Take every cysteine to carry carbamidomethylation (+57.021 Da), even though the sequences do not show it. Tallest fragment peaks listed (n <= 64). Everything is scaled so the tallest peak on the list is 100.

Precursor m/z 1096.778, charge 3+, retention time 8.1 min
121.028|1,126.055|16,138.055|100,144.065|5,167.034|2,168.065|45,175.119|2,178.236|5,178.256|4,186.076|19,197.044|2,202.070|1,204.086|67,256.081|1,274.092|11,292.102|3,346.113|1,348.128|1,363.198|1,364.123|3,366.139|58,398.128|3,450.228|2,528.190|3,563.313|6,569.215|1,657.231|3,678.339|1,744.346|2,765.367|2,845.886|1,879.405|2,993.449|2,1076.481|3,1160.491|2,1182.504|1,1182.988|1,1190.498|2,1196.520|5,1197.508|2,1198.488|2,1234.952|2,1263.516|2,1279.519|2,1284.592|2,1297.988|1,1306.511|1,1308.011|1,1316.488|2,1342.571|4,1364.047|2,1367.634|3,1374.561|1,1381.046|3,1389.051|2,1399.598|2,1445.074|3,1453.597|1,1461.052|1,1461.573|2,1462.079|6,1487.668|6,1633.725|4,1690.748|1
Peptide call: YKN(HexNAc3Hex5NeuAc2)NSDISSTR as its M+2 isotope
Confidence: 0.90
Monoisotopic mass: 3285.3037 Da
Share of listed intensity explained: 77%
Bonds covered: 8 of 10
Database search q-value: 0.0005
Protein's organism: Homo sapiens
Neutral mass: 3287.312 Da (M+2 peak)
Residues whose order the peaks leave open: Y1-K2, S9-T10
Peak labels: 138.055 (HexNAc fragment oxonium); 144.065 (HexNAc fragment oxonium); 168.065 (HexNAc-2H2O oxonium); 175.119 (y1); 186.076 (HexNAc-H2O oxonium); 204.086 (HexNAc oxonium); 274.092 (NeuAc-H2O oxonium); 292.102 (NeuAc oxonium); 363.198 (y3); 366.139 (HexHexNAc oxonium); 450.228 (y4); 528.190 (Hex2HexNAc oxonium); 563.313 (y5); 657.231 (HexHexNAcNeuAc oxonium); 678.339 (y6); 744.346 (Y1++); 765.367 (y7); 845.886 (Y2++); 879.405 (y8); 993.449 (y9); 1284.592 (Y0); 1487.668 (Y1); 1690.748 (Y2)

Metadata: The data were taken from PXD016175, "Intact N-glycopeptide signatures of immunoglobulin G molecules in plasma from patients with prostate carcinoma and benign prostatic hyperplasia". In terms of species, the sample is from Homo sapiens. Experimental condition: material: blood plasma, purified IgG; clinical group: prostate carcinoma; extract: HILIC N-glycopeptide enrichment. The digest was prepared with trypsin. The peptide ions were fragmented by HCD; the mass spectrometer was Orbitrap Fusion Lumos.